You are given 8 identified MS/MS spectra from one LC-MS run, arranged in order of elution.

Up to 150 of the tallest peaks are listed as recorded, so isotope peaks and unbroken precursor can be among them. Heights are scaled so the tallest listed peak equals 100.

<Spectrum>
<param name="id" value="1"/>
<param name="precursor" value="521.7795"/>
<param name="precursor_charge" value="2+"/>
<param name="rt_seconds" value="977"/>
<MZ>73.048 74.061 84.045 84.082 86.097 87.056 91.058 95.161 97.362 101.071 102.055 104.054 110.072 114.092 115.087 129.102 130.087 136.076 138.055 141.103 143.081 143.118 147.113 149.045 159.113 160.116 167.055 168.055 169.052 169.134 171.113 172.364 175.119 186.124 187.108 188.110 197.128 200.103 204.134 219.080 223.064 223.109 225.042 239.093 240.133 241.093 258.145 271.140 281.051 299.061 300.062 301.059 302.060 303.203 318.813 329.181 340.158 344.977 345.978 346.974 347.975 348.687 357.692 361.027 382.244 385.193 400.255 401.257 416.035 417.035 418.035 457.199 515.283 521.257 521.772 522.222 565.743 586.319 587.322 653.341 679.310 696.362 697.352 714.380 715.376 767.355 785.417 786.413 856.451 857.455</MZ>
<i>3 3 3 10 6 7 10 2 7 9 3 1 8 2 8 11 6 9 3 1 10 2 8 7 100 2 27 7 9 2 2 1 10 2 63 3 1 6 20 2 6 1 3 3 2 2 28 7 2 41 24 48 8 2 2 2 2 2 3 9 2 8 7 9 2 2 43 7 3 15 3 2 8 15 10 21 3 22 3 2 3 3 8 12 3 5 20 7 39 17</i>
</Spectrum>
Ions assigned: 147.113 y1, 204.134 y2, 303.203 y3, 400.255 y4, 515.283 y5, 586.319 y6, 714.380 y7, 357.692 y7++, 785.417 y8, 856.451 y9, 187.108 b2, 258.145 b3, 329.181 b4, 129.102 y1-H2O, 130.087 y1-NH3, 186.124 y2-H2O, 382.244 y4-H2O, 696.362 y7-H2O, 697.352 y7-NH3, 348.687 y7-H2O++, 240.133 b3-H2O, 159.113 a2, 115.087 internal AA-CO, 143.081 internal AA, 143.118 internal VA-CO, 169.134 internal PV-CO, 171.113 internal VA, 197.128 internal PV, 200.103 internal AQ, 271.140 internal AAQ, 84.045 immonium Q-NH3, 84.082 immonium K-NH3, 101.071 immonium Q, 160.116 a2 isotope, 188.110 b2 isotope, 401.257 y4 isotope, 587.322 y6 isotope, 857.455 y9 isotope
Shortlist:
1. SVAAQADPVGK (99%)
Calculated monoisotopic mass: 1041.5455 Da

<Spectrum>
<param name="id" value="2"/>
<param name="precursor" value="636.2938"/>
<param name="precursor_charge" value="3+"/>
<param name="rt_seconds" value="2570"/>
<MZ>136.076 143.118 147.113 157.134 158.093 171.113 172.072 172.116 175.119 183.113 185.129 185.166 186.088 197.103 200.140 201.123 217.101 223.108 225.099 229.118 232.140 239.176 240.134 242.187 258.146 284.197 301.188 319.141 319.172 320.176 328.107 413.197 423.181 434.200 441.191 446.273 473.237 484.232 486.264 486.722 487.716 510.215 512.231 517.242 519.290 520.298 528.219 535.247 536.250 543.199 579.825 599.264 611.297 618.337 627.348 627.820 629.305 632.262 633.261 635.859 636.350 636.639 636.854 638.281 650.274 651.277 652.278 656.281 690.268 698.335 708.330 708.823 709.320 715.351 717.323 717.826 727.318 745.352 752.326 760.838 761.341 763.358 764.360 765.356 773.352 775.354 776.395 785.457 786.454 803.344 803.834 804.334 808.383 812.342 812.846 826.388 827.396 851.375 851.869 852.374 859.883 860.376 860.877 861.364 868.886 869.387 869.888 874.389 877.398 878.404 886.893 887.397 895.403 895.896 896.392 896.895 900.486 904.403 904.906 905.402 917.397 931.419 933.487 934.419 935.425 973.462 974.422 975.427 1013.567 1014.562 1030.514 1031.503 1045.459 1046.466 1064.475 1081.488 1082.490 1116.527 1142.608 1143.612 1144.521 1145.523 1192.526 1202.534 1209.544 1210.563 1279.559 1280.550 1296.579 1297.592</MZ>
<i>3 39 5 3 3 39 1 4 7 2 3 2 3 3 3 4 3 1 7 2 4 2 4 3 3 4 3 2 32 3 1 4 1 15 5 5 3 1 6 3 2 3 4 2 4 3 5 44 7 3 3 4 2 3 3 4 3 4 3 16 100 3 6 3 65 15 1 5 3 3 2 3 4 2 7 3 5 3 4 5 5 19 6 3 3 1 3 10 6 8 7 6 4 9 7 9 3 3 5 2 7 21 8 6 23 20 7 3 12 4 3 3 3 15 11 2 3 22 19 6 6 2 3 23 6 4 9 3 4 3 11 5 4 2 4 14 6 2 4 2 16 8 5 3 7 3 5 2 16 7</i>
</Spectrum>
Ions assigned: 175.119 y1, 232.140 y2, 319.172 y3, 434.200 y4, 535.247 y5, 650.274 y6, 763.358 y7, 877.398 y8, 934.419 y9, 1081.488 y10, 1209.544 y11, 1296.579 y12, 717.323 y13++, 760.838 y14++, 812.342 y15++, 868.886 y16++, 904.403 y17++, 171.113 b2, 284.197 b3, 611.297 b6, 698.335 b7, 826.388 b8, 973.462 b9, 1144.521 b11, 629.305 b12++, 158.093 y1-NH3, 632.262 y6-H2O, 745.352 y7-H2O, 860.376 y8-NH3, 917.397 y9-NH3, 1192.526 y11-NH3, 1279.559 y12-NH3, 752.326 y14-NH3++, 803.344 y15-H2O++, 803.834 y15-NH3++, 859.883 y16-H2O++, 895.403 y17-H2O++, 895.896 y17-NH3++, 808.383 b8-H2O, 143.118 a2, 1116.527 a11, 157.134 internal AL-CO, 172.072 internal GN, 185.129 internal AL, 197.103 internal SH-CO, 201.123 internal LD-CO, 217.101 internal LC, 225.099 internal SH, 229.118 internal LD, 319.141 internal FGN, 328.107 internal CSH, 441.191 internal LCSH, 172.116 b2 isotope, 320.176 y3 isotope, 536.250 y5 isotope, 633.261 y6-H2O isotope, 651.277 y6 isotope, 652.278 y6 2nd isotope, 717.826 y13++ isotope, 761.341 y14++ isotope, 764.360 y7 isotope, 804.334 y15-NH3++ isotope, 812.846 y15++ isotope, 827.396 b8 isotope, 869.387 y16++ isotope, 869.888 y16++ 2nd isotope, 878.404 y8 isotope, 896.392 y17-NH3++ isotope, 896.895 y17-NH3++ 2nd isotope, 904.906 y17++ isotope, 905.402 y17++ 2nd isotope, 935.425 y9 isotope, 1082.490 y10 isotope, 1145.523 b11 isotope, 1297.592 y12 isotope
Shortlist:
1. VALCSHSQFGNLDTDSGR (90%)

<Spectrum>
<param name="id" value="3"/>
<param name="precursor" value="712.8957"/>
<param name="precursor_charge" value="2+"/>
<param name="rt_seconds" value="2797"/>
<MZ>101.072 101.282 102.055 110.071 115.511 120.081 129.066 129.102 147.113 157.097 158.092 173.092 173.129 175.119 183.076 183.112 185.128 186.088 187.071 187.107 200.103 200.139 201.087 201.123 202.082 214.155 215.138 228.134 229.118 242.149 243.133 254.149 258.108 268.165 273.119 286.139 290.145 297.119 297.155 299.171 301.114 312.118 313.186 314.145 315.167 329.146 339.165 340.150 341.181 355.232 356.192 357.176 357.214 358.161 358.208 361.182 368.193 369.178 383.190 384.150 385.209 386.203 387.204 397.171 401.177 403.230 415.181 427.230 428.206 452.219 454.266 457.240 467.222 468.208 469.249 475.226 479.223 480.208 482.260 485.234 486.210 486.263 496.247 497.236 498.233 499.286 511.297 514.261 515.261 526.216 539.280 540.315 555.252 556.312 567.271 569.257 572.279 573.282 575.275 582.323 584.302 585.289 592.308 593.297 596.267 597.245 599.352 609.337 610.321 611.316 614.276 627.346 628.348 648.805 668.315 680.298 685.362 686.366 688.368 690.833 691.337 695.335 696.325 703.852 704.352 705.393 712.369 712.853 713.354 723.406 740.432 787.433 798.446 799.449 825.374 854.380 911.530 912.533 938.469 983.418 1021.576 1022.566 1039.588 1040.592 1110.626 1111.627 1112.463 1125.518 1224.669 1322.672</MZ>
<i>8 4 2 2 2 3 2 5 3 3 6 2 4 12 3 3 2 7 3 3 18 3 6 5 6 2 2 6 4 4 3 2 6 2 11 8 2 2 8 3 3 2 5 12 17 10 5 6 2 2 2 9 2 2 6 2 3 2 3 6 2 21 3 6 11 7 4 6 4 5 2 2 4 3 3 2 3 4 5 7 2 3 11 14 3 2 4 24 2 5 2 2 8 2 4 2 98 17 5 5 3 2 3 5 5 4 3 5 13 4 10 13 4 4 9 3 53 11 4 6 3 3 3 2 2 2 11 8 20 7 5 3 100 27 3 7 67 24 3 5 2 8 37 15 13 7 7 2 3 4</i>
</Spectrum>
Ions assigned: 175.119 y1, 361.182 y3, 475.226 y4, 572.279 y5, 685.362 y6, 798.446 y7, 911.530 y8, 1039.588 y9, 1110.626 y10, 1224.669 y11, 201.123 b2, 315.167 b3, 386.203 b4, 514.261 b5, 627.346 b6, 740.432 b7, 158.092 y1-NH3, 555.252 y5-NH3, 1021.576 y9-H2O, 1022.566 y9-NH3, 511.297 y9-H2O++, 183.112 b2-H2O, 297.155 b3-H2O, 368.193 b4-H2O, 369.178 b4-NH3, 496.247 b5-H2O, 497.236 b5-NH3, 609.337 b6-H2O, 610.321 b6-NH3, 723.406 b7-NH3, 173.129 a2, 358.208 a4, 486.263 a5, 599.352 a6, 186.088 internal NA, 187.071 internal GE, 200.103 internal AQ, 202.082 internal SN, 214.155 internal QI-CO, 242.149 internal QI, 273.119 internal SNA, 301.114 internal NGE, 313.186 internal AQI, 314.145 internal NAQ, 355.232 internal QII, 401.177 internal SNAQ, 427.230 internal NAQI, 101.072 immonium Q, 102.055 immonium E, 387.204 b4 isotope, 515.261 b5 isotope, 573.282 y5 isotope, 628.348 b6 isotope, 686.366 y6 isotope, 799.449 y7 isotope, 912.533 y8 isotope, 1040.592 y9 isotope, 1111.627 y10 isotope
Shortlist:
1. LSNAQIIIPNGER (99%)
Calculated monoisotopic mass: 1423.7783 Da

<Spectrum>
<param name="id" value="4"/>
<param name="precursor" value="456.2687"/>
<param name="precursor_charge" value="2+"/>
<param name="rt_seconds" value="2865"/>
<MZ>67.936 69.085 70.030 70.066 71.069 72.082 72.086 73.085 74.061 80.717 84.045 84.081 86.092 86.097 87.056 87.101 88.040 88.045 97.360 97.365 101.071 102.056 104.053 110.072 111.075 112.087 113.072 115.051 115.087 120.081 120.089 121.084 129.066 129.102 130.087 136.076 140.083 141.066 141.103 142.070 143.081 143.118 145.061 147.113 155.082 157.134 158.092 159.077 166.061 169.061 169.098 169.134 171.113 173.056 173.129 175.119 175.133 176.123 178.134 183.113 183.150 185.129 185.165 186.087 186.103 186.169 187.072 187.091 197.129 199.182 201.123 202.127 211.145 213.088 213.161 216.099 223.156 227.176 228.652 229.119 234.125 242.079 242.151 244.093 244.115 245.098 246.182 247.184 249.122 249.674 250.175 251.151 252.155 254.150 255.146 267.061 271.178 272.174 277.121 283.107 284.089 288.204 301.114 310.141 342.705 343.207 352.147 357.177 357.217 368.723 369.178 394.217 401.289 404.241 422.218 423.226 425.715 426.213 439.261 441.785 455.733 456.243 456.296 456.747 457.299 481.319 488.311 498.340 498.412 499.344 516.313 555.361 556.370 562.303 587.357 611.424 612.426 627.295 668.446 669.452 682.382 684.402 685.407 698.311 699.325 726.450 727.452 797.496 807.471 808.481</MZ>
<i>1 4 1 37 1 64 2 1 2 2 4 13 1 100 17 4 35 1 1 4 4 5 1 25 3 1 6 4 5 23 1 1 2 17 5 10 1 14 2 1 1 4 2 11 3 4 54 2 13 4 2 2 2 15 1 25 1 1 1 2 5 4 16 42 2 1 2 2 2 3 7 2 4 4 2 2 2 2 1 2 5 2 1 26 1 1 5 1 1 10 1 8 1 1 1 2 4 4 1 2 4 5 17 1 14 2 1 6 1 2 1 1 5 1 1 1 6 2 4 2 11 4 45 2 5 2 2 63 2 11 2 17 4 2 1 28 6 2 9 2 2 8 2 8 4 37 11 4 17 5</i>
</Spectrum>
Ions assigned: 175.119 y1, 288.204 y2, 401.289 y3, 498.340 y4, 249.674 y4++, 611.424 y5, 726.450 y6, 186.087 b2, 301.114 b3, 271.178 y2-NH3, 169.061 b2-NH3, 283.107 b3-H2O, 284.089 b3-NH3, 87.056 a1, 158.092 a2, 159.077 internal AD-CO, 183.150 internal LP-CO, 187.072 internal AD, 199.182 internal II-CO, 201.123 internal DL-CO, 211.145 internal LP, 227.176 internal II, 229.119 internal DL, 70.066 immonium P, 86.097 immonium L/I, 88.040 immonium D, 112.087 immonium R-NH3, 71.069 immonium P isotope, 87.101 immonium L/I isotope, 176.123 y1 isotope, 202.127 internal DL-CO isotope, 250.175 y4++ isotope, 499.344 y4 isotope, 612.426 y5 isotope, 727.452 y6 isotope
Shortlist:
1. NADLPIIR (99%)
Calculated monoisotopic mass: 910.5236 Da
Probably co-isolated: DGALVPALR (2+), giving 173.056 b2, 244.093 b3, 357.177 b4, 456.243 b5, 456.296 y4, 555.361 y5, 668.446 y6

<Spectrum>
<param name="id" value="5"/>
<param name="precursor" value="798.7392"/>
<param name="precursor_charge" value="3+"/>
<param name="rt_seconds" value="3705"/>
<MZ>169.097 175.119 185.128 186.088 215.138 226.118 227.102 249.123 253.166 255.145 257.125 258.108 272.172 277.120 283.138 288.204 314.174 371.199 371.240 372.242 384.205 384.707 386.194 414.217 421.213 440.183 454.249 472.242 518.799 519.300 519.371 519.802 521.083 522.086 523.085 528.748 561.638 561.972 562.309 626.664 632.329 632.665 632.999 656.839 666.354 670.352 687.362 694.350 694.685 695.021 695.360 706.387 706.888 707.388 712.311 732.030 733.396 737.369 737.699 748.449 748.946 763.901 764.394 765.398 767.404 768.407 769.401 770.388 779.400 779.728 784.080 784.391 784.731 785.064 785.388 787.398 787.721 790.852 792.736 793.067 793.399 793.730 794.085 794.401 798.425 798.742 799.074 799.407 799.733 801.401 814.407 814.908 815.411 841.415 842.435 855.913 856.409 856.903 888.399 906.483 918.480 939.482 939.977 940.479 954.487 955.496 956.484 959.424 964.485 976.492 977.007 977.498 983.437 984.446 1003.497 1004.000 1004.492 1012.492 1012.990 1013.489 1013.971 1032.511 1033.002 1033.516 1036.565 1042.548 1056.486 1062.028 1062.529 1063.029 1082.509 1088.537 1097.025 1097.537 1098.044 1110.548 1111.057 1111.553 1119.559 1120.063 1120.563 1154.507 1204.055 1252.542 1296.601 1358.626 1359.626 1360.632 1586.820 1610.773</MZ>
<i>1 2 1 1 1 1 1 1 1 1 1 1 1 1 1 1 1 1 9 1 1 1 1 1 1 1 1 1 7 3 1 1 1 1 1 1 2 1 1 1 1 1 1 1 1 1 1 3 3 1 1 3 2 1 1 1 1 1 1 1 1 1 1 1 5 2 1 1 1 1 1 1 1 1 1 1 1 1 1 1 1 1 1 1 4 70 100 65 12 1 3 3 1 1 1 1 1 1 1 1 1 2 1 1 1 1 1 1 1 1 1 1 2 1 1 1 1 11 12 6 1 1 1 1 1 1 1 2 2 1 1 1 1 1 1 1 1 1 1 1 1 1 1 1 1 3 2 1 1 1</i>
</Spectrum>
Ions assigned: 175.119 y1, 272.172 y2, 371.240 y3, 670.352 y6, 767.404 y7, 384.205 y7++, 518.799 y9++, 706.387 y12++, 763.901 y13++, 694.350 y18+++, 737.369 y19+++, 185.128 b2, 314.174 b3, 712.311 b7, 983.437 b9, 1082.509 b10, 1358.626 b12, 814.407 b14++, 1012.492 b18++, 1062.028 b19++, 1110.548 b20++, 255.145 y2-NH3, 906.483 y8-NH3, 939.482 y16-NH3++, 1032.511 y18-NH3++, 1097.025 y19-NH3++, 1610.773 b14-NH3, 792.736 precursor-H2O+++, 793.067 precursor-NH3+++, 798.742 precursor+++, 227.102 internal EP, 249.123 internal FE-CO, 277.120 internal FE, 372.242 y3 isotope, 384.707 y7++ isotope, 519.300 y9++ isotope, 519.802 y9++ 2nd isotope, 694.685 y18+++ isotope, 695.021 y18+++ 2nd isotope, 695.360 y18+++ 3rd isotope, 706.888 y12++ isotope, 707.388 y12++ 2nd isotope, 737.699 y19+++ isotope, 768.407 y7 isotope, 793.399 precursor-NH3+++ isotope, 793.730 precursor-NH3+++ 2nd isotope, 799.074 precursor+++ isotope, 799.407 precursor+++ 2nd isotope, 814.908 b14++ isotope, 815.411 b14++ 2nd isotope, 939.977 y16-NH3++ isotope, 940.479 y16-NH3++ 2nd isotope, 984.446 b9 isotope, 1012.990 b18++ isotope, 1013.489 b18++ 2nd isotope, 1062.529 b19++ isotope, 1063.029 b19++ 2nd isotope, 1111.057 b20++ isotope, 1111.553 b20++ 2nd isotope, 1359.626 b12 isotope, 1360.632 b12 2nd isotope
Shortlist:
1. ALEGEPDRDVFELRPPSDVPR (99%)
Calculated monoisotopic mass: 2393.1975 Da

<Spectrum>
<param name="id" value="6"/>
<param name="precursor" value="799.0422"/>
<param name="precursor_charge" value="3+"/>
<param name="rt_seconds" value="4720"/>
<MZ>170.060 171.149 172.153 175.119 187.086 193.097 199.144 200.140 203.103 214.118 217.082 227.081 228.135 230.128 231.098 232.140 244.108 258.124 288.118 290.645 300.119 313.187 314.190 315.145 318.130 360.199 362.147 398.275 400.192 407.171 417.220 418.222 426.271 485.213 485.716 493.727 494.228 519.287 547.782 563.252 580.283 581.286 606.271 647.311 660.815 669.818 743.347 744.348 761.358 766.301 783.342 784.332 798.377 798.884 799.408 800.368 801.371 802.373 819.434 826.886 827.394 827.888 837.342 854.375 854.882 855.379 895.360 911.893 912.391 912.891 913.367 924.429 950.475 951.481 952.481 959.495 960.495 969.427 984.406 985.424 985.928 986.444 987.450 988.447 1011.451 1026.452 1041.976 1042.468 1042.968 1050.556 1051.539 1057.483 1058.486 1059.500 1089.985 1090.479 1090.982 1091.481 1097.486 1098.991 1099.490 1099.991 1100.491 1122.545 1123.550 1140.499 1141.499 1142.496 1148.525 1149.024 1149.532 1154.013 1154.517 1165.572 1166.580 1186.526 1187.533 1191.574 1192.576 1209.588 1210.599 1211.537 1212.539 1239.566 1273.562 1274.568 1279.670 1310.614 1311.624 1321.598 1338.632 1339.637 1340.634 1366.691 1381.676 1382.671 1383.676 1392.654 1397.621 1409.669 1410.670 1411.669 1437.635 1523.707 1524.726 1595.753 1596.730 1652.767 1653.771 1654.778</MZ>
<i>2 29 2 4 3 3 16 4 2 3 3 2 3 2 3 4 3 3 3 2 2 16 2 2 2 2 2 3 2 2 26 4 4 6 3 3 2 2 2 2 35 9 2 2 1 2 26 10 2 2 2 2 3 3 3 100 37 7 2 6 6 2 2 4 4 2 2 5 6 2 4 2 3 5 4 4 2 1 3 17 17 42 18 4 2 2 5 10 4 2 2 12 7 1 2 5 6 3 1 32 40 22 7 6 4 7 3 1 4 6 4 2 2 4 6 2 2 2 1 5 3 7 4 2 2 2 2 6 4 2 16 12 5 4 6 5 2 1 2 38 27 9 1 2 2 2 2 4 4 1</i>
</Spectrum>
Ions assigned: 175.119 y1, 232.140 y2, 360.199 y3, 417.220 y4, 580.283 y5, 290.645 y5++, 743.347 y6, 986.444 y8, 493.727 y8++, 1057.483 y9, 1186.526 y10, 1273.562 y11, 854.375 y14++, 911.893 y15++, 985.424 y16++, 1041.976 y17++, 1098.991 y18++, 1148.525 y19++, 199.144 b2, 313.187 b3, 426.271 b4, 959.495 b8, 1209.588 b10, 1338.632 b11, 669.818 b11++, 1409.669 b12, 1595.753 b13, 1652.767 b14, 826.886 b14++, 400.192 y4-NH3, 563.252 y5-NH3, 783.342 y7-NH3, 969.427 y8-NH3, 485.213 y8-NH3++, 1089.985 y18-H2O++, 1090.479 y18-NH3++, 1191.574 b10-H2O, 1321.598 b11-NH3, 660.815 b11-H2O++, 1392.654 b12-NH3, 171.149 a2, 398.275 a4, 1381.676 a12, 200.140 internal NL-CO, 214.118 internal VN, 217.082 internal SE, 228.135 internal NL, 230.128 internal AW-CO, 244.108 internal WG, 258.124 internal AW, 288.118 internal SEA, 315.145 internal AWG, 407.171 internal WGY, 172.153 a2 isotope, 314.190 b3 isotope, 418.222 y4 isotope, 485.716 y8-NH3++ isotope, 494.228 y8++ isotope, 581.286 y5 isotope, 744.348 y6 isotope, 827.394 b14++ isotope, 827.888 b14++ 2nd isotope, 854.882 y14++ isotope, 855.379 y14++ 2nd isotope, 912.391 y15++ isotope, 912.891 y15++ 2nd isotope, 960.495 b8 isotope, 985.928 y16++ isotope, 987.450 y8 isotope, 988.447 y8 2nd isotope, 1058.486 y9 isotope, 1090.982 y18-NH3++ isotope, 1091.481 y18-NH3++ 2nd isotope, 1099.490 y18++ isotope, 1099.991 y18++ 2nd isotope, 1100.491 y18++ 3rd isotope, 1149.024 y19++ isotope, 1149.532 y19++ 2nd isotope, 1187.533 y10 isotope, 1192.576 b10-H2O isotope, 1210.599 b10 isotope, 1274.568 y11 isotope, 1339.637 b11 isotope, 1340.634 b11 2nd isotope, 1382.671 a12 isotope, 1383.676 a12 2nd isotope, 1410.670 b12 isotope, 1411.669 b12 2nd isotope, 1653.771 b14 isotope, 1654.778 b14 2nd isotope
Shortlist:
1. VVNLFDRDYSEAWGYYGQGR (99%)
Calculated monoisotopic mass: 2394.1029 Da

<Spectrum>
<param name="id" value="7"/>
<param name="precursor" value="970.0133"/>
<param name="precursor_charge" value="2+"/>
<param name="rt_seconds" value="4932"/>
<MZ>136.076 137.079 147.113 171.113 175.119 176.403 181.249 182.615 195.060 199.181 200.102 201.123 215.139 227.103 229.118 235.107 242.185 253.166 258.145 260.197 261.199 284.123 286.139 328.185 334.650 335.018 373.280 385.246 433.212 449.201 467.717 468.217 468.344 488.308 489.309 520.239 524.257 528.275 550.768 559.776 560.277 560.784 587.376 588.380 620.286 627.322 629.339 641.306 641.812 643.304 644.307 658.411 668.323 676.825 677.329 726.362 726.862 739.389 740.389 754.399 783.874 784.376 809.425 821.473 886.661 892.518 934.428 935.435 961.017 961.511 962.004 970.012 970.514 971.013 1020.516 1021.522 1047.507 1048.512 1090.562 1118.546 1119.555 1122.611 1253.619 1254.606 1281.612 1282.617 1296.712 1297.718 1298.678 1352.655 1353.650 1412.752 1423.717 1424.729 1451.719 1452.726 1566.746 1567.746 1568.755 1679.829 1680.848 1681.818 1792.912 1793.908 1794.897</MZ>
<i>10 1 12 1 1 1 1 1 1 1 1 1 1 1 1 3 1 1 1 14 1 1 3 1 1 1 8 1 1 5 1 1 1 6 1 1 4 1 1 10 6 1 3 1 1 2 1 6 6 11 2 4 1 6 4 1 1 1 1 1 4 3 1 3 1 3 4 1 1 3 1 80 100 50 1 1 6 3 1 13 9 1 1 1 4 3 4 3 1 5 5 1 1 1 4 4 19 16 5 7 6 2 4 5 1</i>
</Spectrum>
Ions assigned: 147.113 y1, 260.197 y2, 373.280 y3, 488.308 y4, 587.376 y5, 658.411 y6, 821.473 y7, 892.518 y8, 1296.712 y11, 528.275 b4, 643.304 b5, 934.428 b7, 1047.507 b8, 524.257 b8++, 1118.546 b9, 559.776 b9++, 1281.612 b10, 641.306 b10++, 1352.655 b11, 676.825 b11++, 1451.719 b12, 726.362 b12++, 1566.746 b13, 783.874 b13++, 1679.829 b14, 1792.912 b15, 242.185 y2-H2O, 253.166 b2-NH3, 550.768 b9-H2O++, 668.323 b11-NH3++, 1253.619 a10, 1423.717 a12, 961.017 precursor-H2O++, 961.511 precursor-NH3++, 970.012 precursor++, 171.113 internal AV, 201.123 internal DI-CO, 229.118 internal DI, 235.107 internal AY, 286.139 internal AVD, 328.185 internal VDI, 449.201 internal YAVD, 520.239 internal DYQL, 136.076 immonium Y, 137.079 immonium Y isotope, 261.199 y2 isotope, 489.309 y4 isotope, 560.277 b9++ isotope, 560.784 b9++ 2nd isotope, 588.380 y5 isotope, 641.812 b10++ isotope, 644.307 b5 isotope, 677.329 b11++ isotope, 726.862 b12++ isotope, 784.376 b13++ isotope, 935.435 b7 isotope, 970.514 precursor++ isotope, 971.013 precursor++ 2nd isotope, 1048.512 b8 isotope, 1119.555 b9 isotope, 1282.617 b10 isotope, 1297.718 y11 isotope, 1353.650 b11 isotope, 1424.729 a12 isotope, 1452.726 b12 isotope, 1567.746 b13 isotope, 1568.755 b13 2nd isotope, 1793.908 b15 isotope, 1794.897 b15 2nd isotope
Shortlist:
1. LREEDYQLAYAVDILK (99%)
Calculated monoisotopic mass: 1938.0098 Da

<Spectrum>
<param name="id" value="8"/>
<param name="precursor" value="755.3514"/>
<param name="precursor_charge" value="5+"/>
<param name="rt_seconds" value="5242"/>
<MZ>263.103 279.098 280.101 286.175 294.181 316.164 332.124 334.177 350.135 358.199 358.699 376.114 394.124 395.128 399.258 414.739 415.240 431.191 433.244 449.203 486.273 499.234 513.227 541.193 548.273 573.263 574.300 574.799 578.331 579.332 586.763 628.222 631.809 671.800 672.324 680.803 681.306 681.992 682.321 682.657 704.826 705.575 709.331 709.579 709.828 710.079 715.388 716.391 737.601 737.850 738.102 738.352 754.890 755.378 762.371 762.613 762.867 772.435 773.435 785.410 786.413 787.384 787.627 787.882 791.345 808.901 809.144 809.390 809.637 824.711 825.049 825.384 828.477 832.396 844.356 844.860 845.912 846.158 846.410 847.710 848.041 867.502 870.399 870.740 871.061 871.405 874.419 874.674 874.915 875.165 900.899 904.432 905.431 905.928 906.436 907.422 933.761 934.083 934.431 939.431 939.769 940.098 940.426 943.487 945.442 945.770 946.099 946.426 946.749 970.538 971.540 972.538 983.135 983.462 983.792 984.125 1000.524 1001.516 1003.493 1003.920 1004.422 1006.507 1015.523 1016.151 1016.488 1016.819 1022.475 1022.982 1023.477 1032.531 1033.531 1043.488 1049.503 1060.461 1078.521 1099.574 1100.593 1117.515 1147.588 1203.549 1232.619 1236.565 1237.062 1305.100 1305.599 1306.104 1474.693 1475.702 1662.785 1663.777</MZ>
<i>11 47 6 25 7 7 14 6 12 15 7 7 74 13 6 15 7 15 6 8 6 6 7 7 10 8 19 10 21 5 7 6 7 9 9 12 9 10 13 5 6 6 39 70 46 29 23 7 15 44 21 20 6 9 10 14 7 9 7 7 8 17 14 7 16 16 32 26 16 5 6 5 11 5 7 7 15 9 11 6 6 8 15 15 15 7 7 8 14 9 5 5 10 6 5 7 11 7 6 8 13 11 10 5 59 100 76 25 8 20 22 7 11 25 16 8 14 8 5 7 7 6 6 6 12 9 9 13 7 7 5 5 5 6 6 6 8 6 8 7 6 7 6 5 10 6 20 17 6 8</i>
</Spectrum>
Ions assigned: 294.181 y2, 578.331 y5, 715.388 y6, 358.199 y6++, 828.477 y7, 414.739 y7++, 943.487 y8, 1000.524 y9, 334.177 y9+++, 1147.588 y10, 574.300 y10++, 631.809 y11++, 1474.693 y13, 737.850 y13++, 1662.785 y15, 905.431 y16++, 1022.475 y18++, 681.992 y18+++, 1236.565 y22++, 824.711 y22+++, 1305.100 y23++, 870.399 y23+++, 945.442 y25+++, 983.135 y26+++, 1016.151 y27+++, 279.098 b2, 394.124 b3, 541.193 b4, 628.222 b5, 939.431 b8, 680.803 y12-NH3++, 376.114 b3-H2O, 286.175 internal SVV, 332.124 internal DFS-H2O, 350.135 internal DFS, 399.258 internal SVVL, 433.244 internal FSVV, 449.203 internal DFSV, 280.101 b2 isotope, 358.699 y6++ isotope, 395.128 b3 isotope, 415.240 y7++ isotope, 574.799 y10++ isotope, 579.332 y5 isotope, 681.306 y12-NH3++ isotope, 682.321 y18+++ isotope, 682.657 y18+++ 2nd isotope, 716.391 y6 isotope, 738.352 y13++ isotope, 825.049 y22+++ isotope, 825.384 y22+++ 2nd isotope, 870.740 y23+++ isotope, 905.928 y16++ isotope, 906.436 y16++ 2nd isotope, 945.770 y25+++ isotope, 946.099 y25+++ 2nd isotope, 946.426 y25+++ 3rd isotope, 983.462 y26+++ isotope, 983.792 y26+++ 2nd isotope, 984.125 y26+++ 3rd isotope, 1016.488 y27+++ isotope, 1016.819 y27+++ 2nd isotope, 1022.982 y18++ isotope, 1023.477 y18++ 2nd isotope, 1237.062 y22++ isotope, 1305.599 y23++ isotope, 1306.104 y23++ 2nd isotope, 1475.702 y13 isotope, 1663.777 y15 isotope
Shortlist:
1. DYDFSVVLPQHNEGQPHFSTPDDFGDLHGNLFK (99%)
Calculated monoisotopic mass: 3771.7230 Da

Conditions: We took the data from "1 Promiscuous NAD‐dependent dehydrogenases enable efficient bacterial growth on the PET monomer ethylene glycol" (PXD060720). The analysed material came from Paracoccus denitrificans SD1. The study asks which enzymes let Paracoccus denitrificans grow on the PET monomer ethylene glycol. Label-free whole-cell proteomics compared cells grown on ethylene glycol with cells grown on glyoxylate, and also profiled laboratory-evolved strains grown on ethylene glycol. Recorded for this sample: material: cells. The proteins were cleaved with trypsin. Instrument: Orbitrap Exploris 480, HCD.